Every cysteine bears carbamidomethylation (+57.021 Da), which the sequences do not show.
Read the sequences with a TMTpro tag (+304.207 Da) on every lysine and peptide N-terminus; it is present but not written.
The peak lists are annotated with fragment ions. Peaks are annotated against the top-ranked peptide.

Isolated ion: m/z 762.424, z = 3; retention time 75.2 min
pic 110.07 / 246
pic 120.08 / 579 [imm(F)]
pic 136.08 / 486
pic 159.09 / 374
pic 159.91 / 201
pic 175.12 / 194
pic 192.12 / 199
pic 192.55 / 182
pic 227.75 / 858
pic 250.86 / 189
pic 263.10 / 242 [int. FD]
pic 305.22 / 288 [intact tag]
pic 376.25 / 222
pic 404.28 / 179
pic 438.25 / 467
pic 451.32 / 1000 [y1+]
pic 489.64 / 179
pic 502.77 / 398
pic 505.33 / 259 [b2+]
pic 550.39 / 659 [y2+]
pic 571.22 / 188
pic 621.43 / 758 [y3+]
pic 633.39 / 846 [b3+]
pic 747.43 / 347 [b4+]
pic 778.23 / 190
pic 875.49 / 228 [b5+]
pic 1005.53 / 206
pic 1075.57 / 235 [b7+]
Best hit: SIQNQEAFDLDVAVK 0.99
Modified residues: only the fixed ones
Theoretical neutral mass: 2284.2560 Da
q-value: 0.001
Measured neutral mass: 2284.250 Da
Order taken from the database: S1-I2, E6-A7, F8-V12

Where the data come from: Sample species: Homo sapiens. The sample: material: cells. Peptides were produced with trypsin as the protease. Fragmentation used: HCD.